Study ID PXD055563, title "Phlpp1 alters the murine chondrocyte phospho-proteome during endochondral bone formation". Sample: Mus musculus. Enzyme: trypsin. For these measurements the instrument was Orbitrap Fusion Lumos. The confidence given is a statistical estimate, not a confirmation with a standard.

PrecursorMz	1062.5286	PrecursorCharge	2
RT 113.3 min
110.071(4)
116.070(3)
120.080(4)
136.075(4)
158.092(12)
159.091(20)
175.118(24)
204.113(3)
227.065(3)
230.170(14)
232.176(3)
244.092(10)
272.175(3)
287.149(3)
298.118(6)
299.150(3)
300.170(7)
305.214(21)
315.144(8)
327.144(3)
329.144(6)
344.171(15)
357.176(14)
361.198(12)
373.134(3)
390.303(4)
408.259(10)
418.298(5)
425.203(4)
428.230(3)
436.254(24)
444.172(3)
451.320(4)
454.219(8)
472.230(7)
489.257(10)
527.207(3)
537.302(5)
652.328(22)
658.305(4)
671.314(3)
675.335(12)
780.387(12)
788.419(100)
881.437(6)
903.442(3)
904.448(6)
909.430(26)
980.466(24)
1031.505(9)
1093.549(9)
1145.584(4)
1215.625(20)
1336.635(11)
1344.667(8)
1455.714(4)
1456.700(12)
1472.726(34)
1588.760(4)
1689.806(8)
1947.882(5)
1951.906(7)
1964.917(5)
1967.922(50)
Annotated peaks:
y1 +R 175.118
y2 +W 361.198
y3 +Q 489.257
y4 +W 675.335
y5 +L 788.419
y6 +D 903.442
y7 +Q 1031.505
y9 +AI 1215.625
y10 +E 1344.667
y11 +Q 1472.726
b1 +[+304.2071]-M 436.254
b2 +T 537.302
b3 +D 652.328
b4 +Q 780.387
b5 +E 909.430
b6 +A 980.466
b7 +I 1093.549
b9 +QD 1336.635
y1-NH3 158.092
y2-NH3 344.171
y3-NH3 472.230
y4-NH3 658.305
a1 408.259
a5 881.437
int DQ 244.092
int LW-CO 272.175
int WQ-CO 287.149
int LW 300.170
int WQ 315.144
int QEA 329.144
int IQD 357.176
int DQE 373.134
int LWQ 428.230
int DQEA 444.172
immonium W 159.091
intact tag 305.214
Suggested sequence: [+304.2071]-MTDQEAIQDLWQWR
How sure: secure
Competing matches: -
PTMs: a TMTpro tag on the N-terminus | Elemental formula: C88[13C]7H143N23[15N]2O28S | Calculated mass: 2123.0431 Da | Intensity explained: 74% | Backbone bonds with an ion: 13 of 13 | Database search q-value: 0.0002 | Protein: Nucleophosmin (Npm1, Q61937) | Protein's organism: Mus musculus | Measured neutral mass: 2123.043 Da | Stretches of unproven order: none